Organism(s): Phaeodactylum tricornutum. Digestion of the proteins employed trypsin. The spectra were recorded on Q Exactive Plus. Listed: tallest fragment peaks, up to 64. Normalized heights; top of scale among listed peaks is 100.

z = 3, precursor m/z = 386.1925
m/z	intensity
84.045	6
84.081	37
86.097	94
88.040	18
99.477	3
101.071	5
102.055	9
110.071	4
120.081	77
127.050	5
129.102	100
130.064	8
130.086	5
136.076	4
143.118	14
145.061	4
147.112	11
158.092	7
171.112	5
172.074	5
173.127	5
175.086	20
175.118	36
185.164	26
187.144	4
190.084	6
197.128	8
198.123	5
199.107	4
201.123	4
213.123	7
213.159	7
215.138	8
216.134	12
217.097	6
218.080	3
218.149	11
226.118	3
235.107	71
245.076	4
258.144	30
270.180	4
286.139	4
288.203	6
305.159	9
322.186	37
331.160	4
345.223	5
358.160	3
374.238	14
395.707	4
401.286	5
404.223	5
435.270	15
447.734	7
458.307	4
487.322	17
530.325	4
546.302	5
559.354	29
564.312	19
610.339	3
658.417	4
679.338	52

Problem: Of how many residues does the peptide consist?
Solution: 9 amino acid residues.

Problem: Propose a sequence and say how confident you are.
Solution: DFSKDELFR
Estimated confidence: 99%

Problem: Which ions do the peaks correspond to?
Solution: 86.097: immonium L/I | 120.081: immonium F | 235.107: a2 | 679.338: y5 | 322.186: y2 | 84.081: immonium K-NH3 | 175.118: y1 | 564.312: y4 | 88.040: a1 | 435.270: y3 | 216.134: int SK | 102.055: immonium E | 305.159: y2-NH3 | 447.734: y7²⁺ | 158.092: y1-NH3 | 84.045: immonium E-H2O | 198.123: int SK-H2O | 404.223: y6²⁺ | 546.302: y4-H2O | 245.076: int DE | 395.707: y6-NH3²⁺ | 331.160: int SKD | 358.160: int DEL

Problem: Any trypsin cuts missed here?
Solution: 1 missed: after K4.